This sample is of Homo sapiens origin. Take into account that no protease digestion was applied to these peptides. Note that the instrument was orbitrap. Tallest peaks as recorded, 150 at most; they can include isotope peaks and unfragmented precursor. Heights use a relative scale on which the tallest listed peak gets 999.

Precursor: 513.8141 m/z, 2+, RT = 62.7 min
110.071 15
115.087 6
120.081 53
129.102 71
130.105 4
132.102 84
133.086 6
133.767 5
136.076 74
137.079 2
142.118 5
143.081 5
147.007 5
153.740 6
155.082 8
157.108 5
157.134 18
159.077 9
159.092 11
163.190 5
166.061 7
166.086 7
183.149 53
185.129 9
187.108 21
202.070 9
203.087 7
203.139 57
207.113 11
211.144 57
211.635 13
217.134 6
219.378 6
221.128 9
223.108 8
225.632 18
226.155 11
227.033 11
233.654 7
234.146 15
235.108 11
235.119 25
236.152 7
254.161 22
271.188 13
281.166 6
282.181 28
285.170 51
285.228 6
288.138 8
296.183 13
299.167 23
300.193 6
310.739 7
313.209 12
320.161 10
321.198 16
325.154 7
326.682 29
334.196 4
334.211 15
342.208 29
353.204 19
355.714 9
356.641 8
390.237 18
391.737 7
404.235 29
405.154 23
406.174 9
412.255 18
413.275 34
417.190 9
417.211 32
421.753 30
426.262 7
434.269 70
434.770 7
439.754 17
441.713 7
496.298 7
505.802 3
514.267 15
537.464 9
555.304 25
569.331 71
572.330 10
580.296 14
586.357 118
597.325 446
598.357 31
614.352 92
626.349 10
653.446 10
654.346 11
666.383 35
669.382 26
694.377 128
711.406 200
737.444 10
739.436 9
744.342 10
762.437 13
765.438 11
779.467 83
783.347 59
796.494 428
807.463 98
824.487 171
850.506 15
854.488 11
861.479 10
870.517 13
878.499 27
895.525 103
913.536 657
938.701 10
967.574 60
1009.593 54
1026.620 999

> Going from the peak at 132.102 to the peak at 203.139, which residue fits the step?
The difference is 71.037, which corresponds to alanine (A), residue mass 71.037.

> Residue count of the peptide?
Length: 9 residues.

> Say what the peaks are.
132.102 y1, 203.139 y2, 413.275 y4, 870.517 y8, 313.209 b2, 234.146 b4^2, 614.352 b5, 711.406 b6, 824.487 b7, 895.525 b8, 185.129 y2-H2O, 296.183 b2-NH3, 353.204 b3-NH3, 225.632 b4-NH3^2, 597.325 b5-NH3, 299.167 b5-NH3^2, 694.377 b6-NH3, 807.463 b7-NH3, 404.235 b7-NH3^2, 878.499 b8-NH3, 439.754 b8-NH3^2, 586.357 a5, 796.494 a7, 1026.620 p, 282.181 PLA internal, 120.081 Imm-F

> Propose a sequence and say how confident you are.
RRGPFPLAL
Chance of being right: 0.99
Lower-ranked matches: none found

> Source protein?
Transmembrane emp24 domain-containing protein 10 (TMED10, P49755), residues 10 to 18.

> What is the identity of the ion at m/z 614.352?
That peak, m/z 614.352, is b5: the first 5 residues (RRGPF), charge 1+.